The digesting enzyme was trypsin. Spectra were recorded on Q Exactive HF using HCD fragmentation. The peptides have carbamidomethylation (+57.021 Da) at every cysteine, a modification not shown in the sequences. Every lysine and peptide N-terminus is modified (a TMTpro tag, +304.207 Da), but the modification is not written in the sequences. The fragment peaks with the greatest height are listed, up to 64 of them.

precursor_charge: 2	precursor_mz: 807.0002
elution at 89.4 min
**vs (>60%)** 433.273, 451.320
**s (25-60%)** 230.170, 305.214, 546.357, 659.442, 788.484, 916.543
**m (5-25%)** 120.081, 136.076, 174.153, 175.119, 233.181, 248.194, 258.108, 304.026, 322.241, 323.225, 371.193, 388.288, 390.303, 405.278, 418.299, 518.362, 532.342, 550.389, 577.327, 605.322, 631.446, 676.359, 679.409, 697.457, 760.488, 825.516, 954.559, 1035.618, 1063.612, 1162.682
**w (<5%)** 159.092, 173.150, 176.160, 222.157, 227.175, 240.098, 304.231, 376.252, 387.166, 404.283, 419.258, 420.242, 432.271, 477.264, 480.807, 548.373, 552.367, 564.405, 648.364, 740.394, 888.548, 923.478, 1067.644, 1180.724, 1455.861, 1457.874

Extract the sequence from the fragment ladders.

Precursor (2+) at m/z 807.0002: neutral mass 1611.986 Da.

From the C-terminus, the y series, with water plus one proton (19.018) as its origin:
y1 451.320: +432.302 = K(+304.21)
y2 550.389: +99.069 = V
y3 697.457: +147.068 = F
y4 825.516: +128.059 = Q
y5 954.559: +129.043 = E
y6 1067.644: +113.085 = L/I
y7 1180.724: +113.080 = L/I
Whole peptide (MH+) minus the last y ion: 432.27 = Q with the terminal +304.21

For the b series, read from the N-terminus and start from a proton (1.007):
b1 433.273: +432.266 = Q with the terminal +304.21
b2 546.357: +113.084 = L/I
b3 659.442: +113.085 = L/I
b4 788.484: +129.042 = E
b5 916.543: +128.059 = Q
b6 1063.612: +147.069 = F
b7 1162.682: +99.070 = V
The whole peptide (MH+ - H2O) lies 432.30 above the last b ion, matching K(+304.21)

The sequence assigned to this spectrum is QLLEQFVK, and its computed mass is 1611.985 Da. Note that the steps do not separate L from I.

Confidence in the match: confident
Interpreted peaks: 451.320 [y1]; 550.389 [y2]; 697.457 [y3]; 825.516 [y4]; 954.559 [y5]; 1067.644 [y6]; 1180.724 [y7]; 433.273 [b1]; 546.357 [b2]; 659.442 [b3]; 788.484 [b4]; 916.543 [b5]; 1063.612 [b6]; 1162.682 [b7]; 405.278 [a1]; 518.362 [a2]; 631.446 [a3]; 760.488 [a4]; 888.548 [a5]; 1035.618 [a6]; 227.175 [LL internal]; 240.098 [EQ-H2O internal]; 258.108 [EQ internal]; 371.193 [LEQ internal]; 120.081 [imm F]; 305.214 [cleaved tag]